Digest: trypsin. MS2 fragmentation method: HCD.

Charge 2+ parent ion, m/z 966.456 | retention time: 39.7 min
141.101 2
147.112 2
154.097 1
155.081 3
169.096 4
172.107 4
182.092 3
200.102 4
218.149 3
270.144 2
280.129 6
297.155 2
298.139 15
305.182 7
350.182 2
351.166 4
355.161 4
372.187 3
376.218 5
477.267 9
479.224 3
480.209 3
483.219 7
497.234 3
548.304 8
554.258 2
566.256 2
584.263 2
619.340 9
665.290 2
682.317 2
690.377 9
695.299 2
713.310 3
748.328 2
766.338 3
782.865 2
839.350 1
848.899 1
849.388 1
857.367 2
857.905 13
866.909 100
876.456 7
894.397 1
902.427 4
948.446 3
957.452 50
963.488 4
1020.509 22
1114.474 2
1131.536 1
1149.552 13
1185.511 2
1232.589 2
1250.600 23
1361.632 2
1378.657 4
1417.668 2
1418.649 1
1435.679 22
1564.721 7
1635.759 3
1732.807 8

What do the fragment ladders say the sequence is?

The precursor's neutral mass is 1930.897 Da, given m/z 966.456 and charge 2+.

Series: y; read from: C-terminus; start: water plus a proton (19.018):
y1 147.112: +128.094 = K
y2 218.149: +71.037 = A
y3 305.182: +87.033 = S
y4 376.218: +71.036 = A
y5 477.267: +101.049 = T
y6 548.304: +71.037 = A
y7 619.340: +71.036 = A
y8 690.377: +71.037 = A
y9 876.456: +186.079 = W
y10 963.488: +87.032 = S
y11 1020.509: +57.021 = G
y12 1149.552: +129.043 = E
y13 1250.600: +101.048 = T
y14 1378.657: +128.057 = Q
y15 1435.679: +57.022 = G
y16 1564.721: +129.042 = E
y17 1635.759: +71.038 = A
y18 1732.807: +97.048 = P
From the last y ion to the whole peptide (MH+): 199.10 = possibly A + Q

b series, N-terminal residue first, counted from a proton (1.007):
b2 200.102: +199.095 = possibly A + Q
b3 297.155: +97.053 = P
b5 497.234: +200.079 = possibly A + E
b6 554.258: +57.024 = G
b7 682.317: +128.059 = Q

These steps get as far as <gap 199.095>PAEGQTEGSWAAATASAK, leaving the gaps open.

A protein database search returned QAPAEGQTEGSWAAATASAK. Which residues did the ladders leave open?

199.095: QA, 199.096 by calculation
Peptide mass: 1930.902 Da (calculated).

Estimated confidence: confident, 99%
Assigned peaks:
866.91 y18++
957.45 parent-H2O++
1250.60 y13
1435.68 y15
1020.51 y11
298.14 internal PAE
857.91 y18-H2O++
1149.55 y12
619.34 y7
477.27 y5
690.38 y8
1732.81 y18
548.30 y6
483.22 internal PAEGQ
876.46 y9
1564.72 y16
305.18 y3
280.13 b3-NH3
376.22 y4
902.43 y19++
355.16 internal PAEG
963.49 y10
169.10 internal AP
1378.66 y14
172.11 a2
351.17 b4-NH3
200.10 b2
218.15 y2
480.21 b5-NH3
497.23 b5
182.09 b2-H2O
479.22 b5-H2O
766.34 b8-NH3
1635.76 y17
141.10 internal AP-CO
584.26 internal PAEGQT
147.11 y1
350.18 b4-H2O
682.32 b7
554.26 b6
1361.63 y14-NH3
1232.59 y13-H2O
297.16 b3
1417.67 y15-H2O
665.29 b7-NH3
782.87 y16++
1131.54 y12-H2O
1418.65 y15-NH3
894.40 b9-H2O